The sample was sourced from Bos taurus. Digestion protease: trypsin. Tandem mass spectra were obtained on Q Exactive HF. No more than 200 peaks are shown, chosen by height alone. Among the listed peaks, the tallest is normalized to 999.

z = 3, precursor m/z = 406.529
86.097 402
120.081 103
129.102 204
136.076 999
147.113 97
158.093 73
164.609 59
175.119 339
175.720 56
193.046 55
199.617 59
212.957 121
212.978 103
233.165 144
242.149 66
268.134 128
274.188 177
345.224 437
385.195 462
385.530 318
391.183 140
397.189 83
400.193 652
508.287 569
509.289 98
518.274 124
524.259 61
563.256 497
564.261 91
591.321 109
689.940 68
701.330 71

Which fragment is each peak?
mz,ion
136.076,imm(Y)
158.093,y1-NH3
175.119,y1
274.188,y2
345.224,y3
385.195,prec-CH4SO^3+
385.530,prec-CH4SO^3+ iso1
400.193,b3
508.287,y4
509.289,y4 iso1
563.256,b4
564.261,b4 iso1
591.321,y5-CH4SO

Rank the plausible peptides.
RQDYM[Oxidation]YAVR
Reliability: firm, 99%

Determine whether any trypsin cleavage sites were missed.
Cleavage did not occur after R1; the total is 1.

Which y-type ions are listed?
y1, y2, y3 and y4.

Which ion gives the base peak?
The peak at m/z 136.076 is imm(Y): the immonium ion of tyrosine.